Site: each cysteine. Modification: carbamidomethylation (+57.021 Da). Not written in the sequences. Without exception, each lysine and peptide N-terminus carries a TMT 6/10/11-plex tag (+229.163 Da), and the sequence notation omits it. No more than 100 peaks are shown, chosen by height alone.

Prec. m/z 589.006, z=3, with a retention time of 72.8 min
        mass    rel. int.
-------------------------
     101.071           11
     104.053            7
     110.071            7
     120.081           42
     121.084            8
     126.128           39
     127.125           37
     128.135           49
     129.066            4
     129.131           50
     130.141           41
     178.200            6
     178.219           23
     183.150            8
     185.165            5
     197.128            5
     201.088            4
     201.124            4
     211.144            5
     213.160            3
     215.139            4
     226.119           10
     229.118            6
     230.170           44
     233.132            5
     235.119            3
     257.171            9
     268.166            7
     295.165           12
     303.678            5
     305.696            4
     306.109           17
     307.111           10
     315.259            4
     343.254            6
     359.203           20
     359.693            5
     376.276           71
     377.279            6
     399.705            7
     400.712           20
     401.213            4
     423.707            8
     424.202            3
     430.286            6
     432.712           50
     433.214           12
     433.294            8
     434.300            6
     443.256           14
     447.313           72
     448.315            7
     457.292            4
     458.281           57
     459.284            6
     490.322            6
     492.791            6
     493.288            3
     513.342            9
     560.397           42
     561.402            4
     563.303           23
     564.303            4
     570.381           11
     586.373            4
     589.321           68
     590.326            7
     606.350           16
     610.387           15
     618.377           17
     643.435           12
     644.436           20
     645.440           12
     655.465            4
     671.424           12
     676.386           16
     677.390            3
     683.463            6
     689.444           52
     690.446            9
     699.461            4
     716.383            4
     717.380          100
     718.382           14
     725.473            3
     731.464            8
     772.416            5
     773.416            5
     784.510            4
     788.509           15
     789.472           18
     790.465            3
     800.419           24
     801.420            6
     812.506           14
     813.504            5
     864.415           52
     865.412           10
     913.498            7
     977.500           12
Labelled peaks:
376.276	y1+ +K
447.313	y2+ +A
560.397	y3+ +L
689.444	y4+ +E
788.509	y5+ +V
458.281	b2+ +EV
717.380	b4+ +MQ
864.415	b5+ +M(+15.99)
977.500	b6+ +L
671.424	y4-H2O+
800.419	b5-CH4SO+
913.498	b6-CH4SO+
430.286	a2+
185.165	internal LV-CO
201.124	internal VE-CO
213.160	internal LV
229.118	internal VE
101.071	imm. Q
104.053	imm. M
230.170	cleaved tag
126.128	tag reporter
127.125	tag reporter
128.135	tag reporter
129.131	tag reporter
130.141	tag reporter
377.279	y1+ 13C
448.315	y2+ 13C
459.284	b2+ 13C
561.402	y3+ 13C
690.446	y4+ 13C
718.382	b4+ 13C
801.420	b5-CH4SO+ 13C
865.412	b5+ 13C
Candidates:
1. EVMQM(+15.99)LVELAK | very strong, 99%
PTMs: oxidation on M5
Elemental formula: C72[13C]8H139N15[15N]2O22S2
Calculated mass: 1763.9931 Da
Backbone bonds with an ion: 8 of 10
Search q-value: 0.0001
Measured neutral mass: 1763.996 Da
Stretches of unproven order: E1-V2, M3-Q4

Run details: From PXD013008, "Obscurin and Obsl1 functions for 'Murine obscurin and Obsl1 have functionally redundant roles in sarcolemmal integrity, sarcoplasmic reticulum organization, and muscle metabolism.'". The specimen is from Mus musculus. Sample conditions: run type: fraction series; material: soleus muscle. Proteolytic enzyme: trypsin. The mass spectrometer used was LTQ Orbitrap Elite, with HCD as the fragmentation method.